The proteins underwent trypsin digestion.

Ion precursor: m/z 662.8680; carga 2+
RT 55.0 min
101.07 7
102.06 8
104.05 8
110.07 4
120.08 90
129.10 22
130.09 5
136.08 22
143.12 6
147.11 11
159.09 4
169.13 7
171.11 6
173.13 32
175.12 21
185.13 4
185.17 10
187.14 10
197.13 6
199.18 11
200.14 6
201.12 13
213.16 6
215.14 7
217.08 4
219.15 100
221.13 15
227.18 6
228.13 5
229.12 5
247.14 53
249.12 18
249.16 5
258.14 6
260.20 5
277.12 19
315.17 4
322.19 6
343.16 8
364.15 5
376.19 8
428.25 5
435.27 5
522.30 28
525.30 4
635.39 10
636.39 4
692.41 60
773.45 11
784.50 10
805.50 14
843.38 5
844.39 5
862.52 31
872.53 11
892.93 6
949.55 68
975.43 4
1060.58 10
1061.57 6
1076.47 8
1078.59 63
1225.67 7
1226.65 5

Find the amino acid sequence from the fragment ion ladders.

The precursor at m/z 662.8680 with charge 2+ has a neutral mass of 1323.721 Da.

From a start of water plus a proton (19.018), the y ions read from the C-terminal end:
y1 175.12: +156.10 = R
y2 322.19: +147.07 = F
y3 435.27: +113.08 = L/I
y4 522.30: +87.03 = S
y5 635.39: +113.09 = L/I
y6 692.41: +57.02 = G
y7 805.50: +113.09 = L/I
y8 862.52: +57.02 = G
y9 949.55: +87.03 = S
y10 1078.59: +129.04 = E
y11 1225.67: +147.08 = F
Going from the last y ion to the whole peptide (MH+): 99.06 = V

Here is the b series, read from the N-terminus and starting from a proton (1.007):
b2 247.14: +246.13 = perhaps F + V (order unknown)
b3 376.19: +129.05 = E

The peptide VFESGLGISIFR is the match, with a theoretical mass of 1323.719 Da. The ladders do not distinguish L from I.

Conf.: 99%
Assigned peaks:
- 175.12: y1
- 322.19: y2
- 435.27: y3
- 522.30: y4
- 635.39: y5
- 692.41: y6
- 805.50: y7
- 862.52: y8
- 949.55: y9
- 1078.59: y10
- 1225.67: y11
- 247.14: b2
- 376.19: b3
- 1060.58: y10-H2O
- 1061.57: y10-NH3
- 219.15: a2
- 143.12: internal-GL-CO
- 171.11: internal-GL
- 173.13: internal-IS-CO
- 201.12: internal-IS
- 217.08: internal-ES
- 228.13: internal-GLG
- 249.12: internal-FE-CO
- 258.14: internal-SGL
- 277.12: internal-FE
- 315.17: internal-SGLG
- 364.15: internal-FES
- 102.06: imm. E
- 120.08: imm. F